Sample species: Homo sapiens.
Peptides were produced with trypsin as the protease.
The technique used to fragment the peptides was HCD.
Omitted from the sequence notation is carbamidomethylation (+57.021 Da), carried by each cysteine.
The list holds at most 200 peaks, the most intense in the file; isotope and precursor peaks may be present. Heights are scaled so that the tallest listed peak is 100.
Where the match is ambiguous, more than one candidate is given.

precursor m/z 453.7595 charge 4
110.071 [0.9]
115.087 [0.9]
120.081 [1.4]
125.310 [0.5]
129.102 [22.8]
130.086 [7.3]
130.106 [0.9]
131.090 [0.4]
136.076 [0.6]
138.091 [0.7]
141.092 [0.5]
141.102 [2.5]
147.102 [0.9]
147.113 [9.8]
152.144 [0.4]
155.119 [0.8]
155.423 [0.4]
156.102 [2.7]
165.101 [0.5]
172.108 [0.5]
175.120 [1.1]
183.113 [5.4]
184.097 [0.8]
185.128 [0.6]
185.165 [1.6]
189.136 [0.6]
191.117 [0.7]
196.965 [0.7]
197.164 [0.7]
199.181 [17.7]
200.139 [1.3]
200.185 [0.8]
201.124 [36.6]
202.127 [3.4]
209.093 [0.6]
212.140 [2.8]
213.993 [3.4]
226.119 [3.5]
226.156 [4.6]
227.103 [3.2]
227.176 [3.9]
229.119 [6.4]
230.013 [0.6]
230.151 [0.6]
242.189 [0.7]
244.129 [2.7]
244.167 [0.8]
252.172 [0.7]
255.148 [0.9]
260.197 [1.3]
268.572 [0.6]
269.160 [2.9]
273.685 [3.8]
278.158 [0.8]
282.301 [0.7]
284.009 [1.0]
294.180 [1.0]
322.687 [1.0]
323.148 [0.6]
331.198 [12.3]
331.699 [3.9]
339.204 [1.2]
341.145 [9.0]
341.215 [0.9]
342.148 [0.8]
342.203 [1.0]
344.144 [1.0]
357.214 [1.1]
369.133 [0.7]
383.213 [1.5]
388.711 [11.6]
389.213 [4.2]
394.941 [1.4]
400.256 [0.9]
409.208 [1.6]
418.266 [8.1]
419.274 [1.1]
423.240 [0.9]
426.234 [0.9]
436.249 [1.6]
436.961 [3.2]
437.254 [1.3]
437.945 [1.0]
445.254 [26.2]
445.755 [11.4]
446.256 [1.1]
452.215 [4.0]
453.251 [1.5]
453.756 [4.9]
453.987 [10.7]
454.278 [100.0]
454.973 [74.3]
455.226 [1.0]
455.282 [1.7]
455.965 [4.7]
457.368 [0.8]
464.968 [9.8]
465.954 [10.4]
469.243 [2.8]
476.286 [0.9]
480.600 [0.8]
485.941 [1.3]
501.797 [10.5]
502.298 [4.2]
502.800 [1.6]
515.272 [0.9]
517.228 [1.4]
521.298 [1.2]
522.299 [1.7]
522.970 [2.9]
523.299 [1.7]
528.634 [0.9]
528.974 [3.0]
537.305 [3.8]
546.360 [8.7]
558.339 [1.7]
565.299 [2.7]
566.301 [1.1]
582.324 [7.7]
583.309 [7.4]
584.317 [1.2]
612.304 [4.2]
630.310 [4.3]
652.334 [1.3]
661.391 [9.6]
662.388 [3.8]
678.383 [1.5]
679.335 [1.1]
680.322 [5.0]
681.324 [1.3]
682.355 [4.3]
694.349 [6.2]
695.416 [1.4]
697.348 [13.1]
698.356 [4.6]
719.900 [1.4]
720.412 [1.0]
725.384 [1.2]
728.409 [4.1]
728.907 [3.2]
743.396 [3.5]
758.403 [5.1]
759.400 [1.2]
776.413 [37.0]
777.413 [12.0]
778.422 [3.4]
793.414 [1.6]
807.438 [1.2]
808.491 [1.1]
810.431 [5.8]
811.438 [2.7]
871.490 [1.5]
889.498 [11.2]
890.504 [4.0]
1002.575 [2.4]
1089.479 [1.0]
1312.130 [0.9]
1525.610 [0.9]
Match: DLKPQ[Deamidated]NLLIDDKGTIK (prob. 0.80); or DLKPQN[Deamidated]LLIDDKGTIK (prob. 0.15)
Identified fragments under the best match:
129.102 → y(1)-H2O
130.086 → y(1)-NH3
130.106 → y(1)-H2O M+1
131.090 → y(1)-NH3 M+1
147.113 → y(1)
199.181 → int LL-CO
200.185 → int LL-CO M+1
201.124 → a(2)
202.127 → a(2) M+1
226.156 → int KP
227.103 → int PQ[Deamidated]
227.176 → int LL
229.119 → b(2)
242.189 → y(2)-H2O
244.129 → int DK
260.197 → y(2)
273.685 → y(5)++
322.687 → y(6)-NH3++
331.198 → y(6)++
331.699 → y(6)++ M+1
339.204 → b(3)-H2O
341.145 → int PQ[Deamidated]N
342.148 → int PQ[Deamidated]N M+1
342.203 → int LID
344.144 → int IDD
357.214 → b(3)
388.711 → y(7)++
389.213 → y(7)++ M+1
400.256 → y(4)-H2O
418.266 → y(4)
436.249 → b(4)-H2O
445.254 → y(8)++
445.755 → y(8)++ M+1
446.256 → y(8)++ M+2
453.756 → precursor++++
469.243 → int KPQ[Deamidated]N
485.941 → y(13)+++
501.797 → y(9)++
502.298 → y(9)++ M+1
502.800 → y(9)++ M+2
528.634 → y(14)+++
546.360 → y(5)
558.339 → y(10)++
565.299 → b(5)-H2O
566.301 → b(5)-H2O M+1
583.309 → b(5)
584.317 → b(5) M+1
661.391 → y(6)
679.335 → b(6)-H2O
680.322 → b(6)-NH3
681.324 → b(6)-NH3 M+1
697.348 → b(6)
698.356 → b(6) M+1
719.900 → y(13)-NH3++
728.409 → y(13)++
728.907 → y(13)++ M+1
758.403 → y(7)-H2O
776.413 → y(7)
777.413 → y(7) M+1
778.422 → y(7) M+2
793.414 → b(7)-NH3
810.431 → b(7)
811.438 → b(7) M+1
871.490 → y(8)-H2O
889.498 → y(8)
890.504 → y(8) M+1
1002.575 → y(9)